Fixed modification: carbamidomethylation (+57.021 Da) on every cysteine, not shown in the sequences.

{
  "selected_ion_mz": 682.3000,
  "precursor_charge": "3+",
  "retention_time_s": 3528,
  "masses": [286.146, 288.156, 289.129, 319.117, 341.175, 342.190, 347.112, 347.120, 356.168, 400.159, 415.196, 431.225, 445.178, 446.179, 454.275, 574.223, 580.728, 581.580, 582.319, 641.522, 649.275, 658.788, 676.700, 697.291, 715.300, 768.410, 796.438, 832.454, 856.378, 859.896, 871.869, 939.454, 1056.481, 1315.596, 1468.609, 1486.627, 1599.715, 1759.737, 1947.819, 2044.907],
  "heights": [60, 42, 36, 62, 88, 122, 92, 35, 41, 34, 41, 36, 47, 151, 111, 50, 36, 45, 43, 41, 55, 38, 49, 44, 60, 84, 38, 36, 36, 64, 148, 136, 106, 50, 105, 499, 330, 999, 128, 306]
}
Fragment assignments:
y4: 454.275
y6 +WQ: 768.410
y12++: 715.300
y13 +G: 1486.627
y14 +L: 1599.715
y15 +C: 1759.737
b3 +VWC: 446.179
y11-H2O++: 649.275
y13-H2O: 1468.609
y15-NH3++: 871.869
Rank 1: VWCLGNEMDGDWQIGHK
How sure: fairly high, 90%
Calculated mass: 2043.8931 Da; Share of listed intensity explained: 56%

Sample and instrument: Peptides were generated by digestion with trypsin.